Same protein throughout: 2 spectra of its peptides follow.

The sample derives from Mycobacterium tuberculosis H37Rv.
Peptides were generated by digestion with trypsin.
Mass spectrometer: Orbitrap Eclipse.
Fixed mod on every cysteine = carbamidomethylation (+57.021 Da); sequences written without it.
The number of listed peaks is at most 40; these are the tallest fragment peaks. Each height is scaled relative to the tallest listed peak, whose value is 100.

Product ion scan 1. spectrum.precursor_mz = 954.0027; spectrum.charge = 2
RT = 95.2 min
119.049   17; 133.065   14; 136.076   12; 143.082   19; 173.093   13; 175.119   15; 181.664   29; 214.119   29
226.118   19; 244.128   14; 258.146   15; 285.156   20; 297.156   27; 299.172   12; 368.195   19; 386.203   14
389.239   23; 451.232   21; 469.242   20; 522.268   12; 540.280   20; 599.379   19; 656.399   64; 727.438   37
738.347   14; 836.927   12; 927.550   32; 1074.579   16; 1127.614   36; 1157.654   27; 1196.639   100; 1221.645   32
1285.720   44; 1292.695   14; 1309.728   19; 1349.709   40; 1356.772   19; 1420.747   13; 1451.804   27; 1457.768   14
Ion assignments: 143.082 is b2; 173.093 is int AT; 214.119 is b3; 226.118 is int AGP; 244.128 is int AAT; 258.146 is y2-18; 285.156 is b4; 368.195 is b5-18; 386.203 is b5; 389.239 is y3; 469.242 is b6-18; 540.280 is b7-18; 599.379 is y5; 656.399 is y6; 727.438 is y7; 927.550 is y9; 1074.579 is y10; 1157.654 is y11-64; 1221.645 is y11; 1285.720 is y13-64; 1292.695 is y12; 1349.709 is y13; 1420.747 is y14
Rank 1: AAAATTAGAFM(ox)SLAGPIIEK [0.99]

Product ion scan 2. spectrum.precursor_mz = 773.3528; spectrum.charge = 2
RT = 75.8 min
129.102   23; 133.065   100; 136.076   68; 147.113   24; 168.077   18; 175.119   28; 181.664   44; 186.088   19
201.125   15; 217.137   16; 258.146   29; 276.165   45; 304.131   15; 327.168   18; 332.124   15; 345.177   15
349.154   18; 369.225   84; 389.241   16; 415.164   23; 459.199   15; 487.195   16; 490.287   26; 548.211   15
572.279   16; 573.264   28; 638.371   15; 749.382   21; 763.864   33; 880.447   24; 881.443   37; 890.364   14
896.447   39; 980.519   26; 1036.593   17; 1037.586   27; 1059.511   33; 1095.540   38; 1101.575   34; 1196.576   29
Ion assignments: 136.076 is imm(Y); 175.119 is y1; 276.165 is y2; 332.124 is b3-18; 459.199 is a4; 487.195 is b4; 749.382 is y7; 896.447 is y8; 1059.511 is y9; 1196.576 is y10
Rank 1: SFDHYFGTLSDTR [0.99]

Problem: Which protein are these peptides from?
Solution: Phospholipase C B (plcB, P9WIB3).

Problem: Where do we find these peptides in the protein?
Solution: AAAATTAGAFMSLAGPIIEK (19-38), SFDHYFGTLSDTR (64-76).

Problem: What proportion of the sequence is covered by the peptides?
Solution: 33/521 residues (6%).